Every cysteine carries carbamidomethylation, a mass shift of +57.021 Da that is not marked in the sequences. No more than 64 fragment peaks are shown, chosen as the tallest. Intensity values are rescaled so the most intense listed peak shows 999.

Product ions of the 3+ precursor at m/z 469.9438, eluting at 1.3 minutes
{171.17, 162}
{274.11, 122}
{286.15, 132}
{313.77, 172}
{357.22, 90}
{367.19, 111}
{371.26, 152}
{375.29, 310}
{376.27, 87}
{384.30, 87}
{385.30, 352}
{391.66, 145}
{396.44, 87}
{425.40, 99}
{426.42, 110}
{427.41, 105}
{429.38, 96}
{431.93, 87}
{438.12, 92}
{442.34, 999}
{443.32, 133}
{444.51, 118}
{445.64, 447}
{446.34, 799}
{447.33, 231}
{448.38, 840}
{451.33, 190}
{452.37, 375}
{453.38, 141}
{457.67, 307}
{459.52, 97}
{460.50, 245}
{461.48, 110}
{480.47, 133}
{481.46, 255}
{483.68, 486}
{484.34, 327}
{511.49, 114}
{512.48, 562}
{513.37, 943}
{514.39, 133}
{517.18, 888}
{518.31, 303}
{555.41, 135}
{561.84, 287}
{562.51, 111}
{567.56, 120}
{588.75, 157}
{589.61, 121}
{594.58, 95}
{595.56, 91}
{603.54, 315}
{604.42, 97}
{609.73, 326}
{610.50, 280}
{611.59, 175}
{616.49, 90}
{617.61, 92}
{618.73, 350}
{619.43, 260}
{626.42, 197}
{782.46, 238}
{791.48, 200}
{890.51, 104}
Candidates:
1) ADVVVANILAGPLR (secure, 99%)
Formula: C63H110N18O18 | Monoisotopic mass: 1406.8245 Da | Mass error: -10.6 ppm | Share of listed intensity explained: 39% | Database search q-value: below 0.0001 | Measured neutral mass: 1406.810 Da
What each peak is:
mz,ion
442.34,y4
513.37,y5
448.38,b9²⁺
512.48,y10²⁺ or b11²⁺
483.68,b10²⁺
385.30,y3 or b4
484.34,b5
561.84,y11²⁺
782.46,b8
626.42,y6
313.77,y6²⁺
555.41,b6
514.39,y5 iso1
443.32,y4 iso1
286.15,b3
617.61,b13²⁺
357.22,a4

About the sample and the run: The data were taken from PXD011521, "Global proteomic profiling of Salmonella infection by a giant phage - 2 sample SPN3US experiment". Digestion was done with trypsin. Recorded on LTQ Orbitrap Velos. Low-resolution MS/MS; allow 0.5 m/z on fragment masses.